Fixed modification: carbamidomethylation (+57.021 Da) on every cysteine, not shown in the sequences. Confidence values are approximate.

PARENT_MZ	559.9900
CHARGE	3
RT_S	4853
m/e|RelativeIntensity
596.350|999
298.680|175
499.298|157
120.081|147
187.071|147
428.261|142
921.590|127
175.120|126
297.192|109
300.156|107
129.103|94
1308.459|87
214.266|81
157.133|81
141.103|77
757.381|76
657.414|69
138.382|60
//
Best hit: DALAGSEIVLIPAGVPR, 90%
Mods: none
Precursor mass error: +1.2 ppm
Share of listed intensity explained: 72%
Cleavages seen: 7 of 16
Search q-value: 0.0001
From protein: Malate dehydrogenase (ASPBRDRAFT_29325, A0A1L9ULA4)
Position in protein: 88-104
Species: Aspergillus brasiliensis
Interpreted peaks:
ion	m/z
y6	596.350
y6^2+	298.680
y5	499.298
b2	187.071
y4	428.261
y9	921.590
y1	175.120
b3	300.156
b8	757.381

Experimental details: Sample species: Aspergillus brasiliensis CBS 101740. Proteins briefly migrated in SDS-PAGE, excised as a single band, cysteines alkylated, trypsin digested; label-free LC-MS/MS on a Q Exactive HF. The sample: strain: CBS 101740; material: conidia; treatment: pulsed light; dose: 1.24 J/cm2. The proteins underwent trypsin digestion. Data were collected on Q Exactive HF.